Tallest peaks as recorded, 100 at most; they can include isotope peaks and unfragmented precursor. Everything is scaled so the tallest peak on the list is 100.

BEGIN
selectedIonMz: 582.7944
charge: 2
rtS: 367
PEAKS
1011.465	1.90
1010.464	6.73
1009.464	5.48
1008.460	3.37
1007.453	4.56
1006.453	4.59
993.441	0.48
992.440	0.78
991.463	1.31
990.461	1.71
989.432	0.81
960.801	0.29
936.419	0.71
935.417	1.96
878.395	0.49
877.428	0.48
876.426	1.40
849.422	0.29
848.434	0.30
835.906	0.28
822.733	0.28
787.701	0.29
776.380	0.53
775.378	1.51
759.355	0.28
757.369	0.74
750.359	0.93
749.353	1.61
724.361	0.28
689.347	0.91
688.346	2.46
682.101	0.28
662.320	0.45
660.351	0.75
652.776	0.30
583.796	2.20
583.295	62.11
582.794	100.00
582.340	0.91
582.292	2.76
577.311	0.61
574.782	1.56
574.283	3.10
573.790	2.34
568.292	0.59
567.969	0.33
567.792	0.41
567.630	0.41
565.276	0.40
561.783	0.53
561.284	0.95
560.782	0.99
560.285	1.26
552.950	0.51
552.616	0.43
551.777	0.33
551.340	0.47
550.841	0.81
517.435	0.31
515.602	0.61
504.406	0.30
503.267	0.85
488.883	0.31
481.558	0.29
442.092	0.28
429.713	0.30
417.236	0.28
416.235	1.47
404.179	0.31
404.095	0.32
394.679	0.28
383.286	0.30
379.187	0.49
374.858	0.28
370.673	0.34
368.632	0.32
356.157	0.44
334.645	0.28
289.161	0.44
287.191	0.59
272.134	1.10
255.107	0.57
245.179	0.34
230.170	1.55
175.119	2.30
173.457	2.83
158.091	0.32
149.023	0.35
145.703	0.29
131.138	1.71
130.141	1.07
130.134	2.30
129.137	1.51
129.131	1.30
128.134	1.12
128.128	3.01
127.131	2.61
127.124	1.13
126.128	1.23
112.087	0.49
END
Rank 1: [TMT6plex]-GESGQSTNR, 99%
PTMs: a TMT 6/10/11-plex tag on the N-terminus
Molecular formula: C42[13C]4H78N15[15N]O19
Matched intensity: 80%
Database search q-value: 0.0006
Source protein: Semenogelin-1 (SEMG1, P04279)
Species: Homo sapiens
Measured neutral mass: 1163.574 Da
Order taken from the database: none
Peak identities:
112.09 → imm(R-NH3)
126.13 → tag reporter
127.12 → tag reporter
127.13 → tag reporter
128.13 → tag reporter
128.13 → tag reporter
129.13 → tag reporter
129.14 → tag reporter
130.13 → tag reporter
130.14 → tag reporter
131.14 → tag reporter
158.09 → y1-NH3
175.12 → y1
230.17 → cleaved tag
272.13 → y2-NH3
287.19 → b1
289.16 → y2
416.24 → b2
417.24 → b2 isotope
503.27 → b3
560.29 → b4
561.28 → b4 isotope
573.79 → prec-H2O^2+
574.28 → prec-NH3^2+
574.78 → prec-NH3^2+ isotope
582.79 → prec^2+
583.30 → prec^2+ isotope
583.80 → prec^2+ 2nd isotope
660.35 → a5
662.32 → y6
688.35 → b5
689.35 → b5 isotope
749.35 → y7
750.36 → y7 isotope
757.37 → b6-H2O
775.38 → b6
776.38 → b6 isotope
848.43 → a7
876.43 → b7
877.43 → b7 isotope
878.40 → y8
990.46 → b8
991.46 → b8 isotope

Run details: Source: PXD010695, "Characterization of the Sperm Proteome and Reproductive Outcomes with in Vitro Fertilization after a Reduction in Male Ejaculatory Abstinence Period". Taxon: Homo sapiens. The sample: material: sperm from semen; clinical group: normal. The proteins were cleaved with trypsin. Which instrument and fragmentation? Orbitrap Fusion and HCD.